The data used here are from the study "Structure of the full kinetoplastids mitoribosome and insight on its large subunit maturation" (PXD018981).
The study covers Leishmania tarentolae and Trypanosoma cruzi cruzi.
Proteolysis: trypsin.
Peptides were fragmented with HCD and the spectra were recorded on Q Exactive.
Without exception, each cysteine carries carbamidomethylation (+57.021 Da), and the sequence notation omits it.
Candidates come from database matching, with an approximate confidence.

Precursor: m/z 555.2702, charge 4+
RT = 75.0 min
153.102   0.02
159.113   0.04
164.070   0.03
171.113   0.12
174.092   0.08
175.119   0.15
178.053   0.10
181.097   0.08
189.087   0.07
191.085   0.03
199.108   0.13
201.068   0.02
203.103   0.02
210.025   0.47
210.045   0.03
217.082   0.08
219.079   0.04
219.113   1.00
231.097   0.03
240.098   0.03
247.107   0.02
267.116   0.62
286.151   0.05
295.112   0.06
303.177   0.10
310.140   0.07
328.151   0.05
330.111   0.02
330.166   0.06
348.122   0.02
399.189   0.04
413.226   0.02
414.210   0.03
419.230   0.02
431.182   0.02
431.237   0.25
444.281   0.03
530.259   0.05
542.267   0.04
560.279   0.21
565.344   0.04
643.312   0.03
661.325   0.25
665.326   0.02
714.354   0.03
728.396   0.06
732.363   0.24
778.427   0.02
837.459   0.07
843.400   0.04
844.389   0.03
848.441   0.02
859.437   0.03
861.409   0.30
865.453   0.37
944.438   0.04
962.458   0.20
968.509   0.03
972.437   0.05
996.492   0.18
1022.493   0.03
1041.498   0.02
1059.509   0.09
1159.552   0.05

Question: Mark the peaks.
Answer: 175.119: y(1); 303.177: y(2); 431.237: y(3); 560.279: y(4); 661.325: y(5); 732.363: y(6); 861.409: y(7); 962.458: y(8); 1059.509: y(9); 530.259: y(9)++; 295.112: b(2); 1022.493: b(8); 1159.552: b(9); 286.151: y(2)-NH3; 413.226: y(3)-H2O; 414.210: y(3)-NH3; 542.267: y(4)-H2O; 643.312: y(5)-H2O; 714.354: y(6)-H2O; 843.400: y(7)-H2O; 844.389: y(7)-NH3; 944.438: y(8)-H2O; 1041.498: y(9)-H2O; 267.116: a(2); 171.113: internal PT-CO; 181.097: internal PT-H2O; 189.087: internal SE-CO; 191.085: internal MS-CO; 199.108: internal PT; 201.068: internal MS-H2O; 203.103: internal TE-CO; 217.082: internal SE; 219.079: internal MS; 231.097: internal TE; 310.140: internal PTE-H2O; 328.151: internal PTE; 330.111: internal MSE-H2O; 330.166: internal SEL; 348.122: internal MSE; 399.189: internal PTEA

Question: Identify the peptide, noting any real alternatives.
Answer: YMSELLREHPTEATEQQR
Conf.: 99%

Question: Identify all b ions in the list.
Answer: b2, b8 and b9.

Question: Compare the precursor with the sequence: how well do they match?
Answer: The computed m/z is 555.2694; the error is therefore +1.5 ppm.

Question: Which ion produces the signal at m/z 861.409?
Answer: Ion: y(7). m/z: 861.409. Corresponds to the last 7 residues (EATEQQR), charge 1+.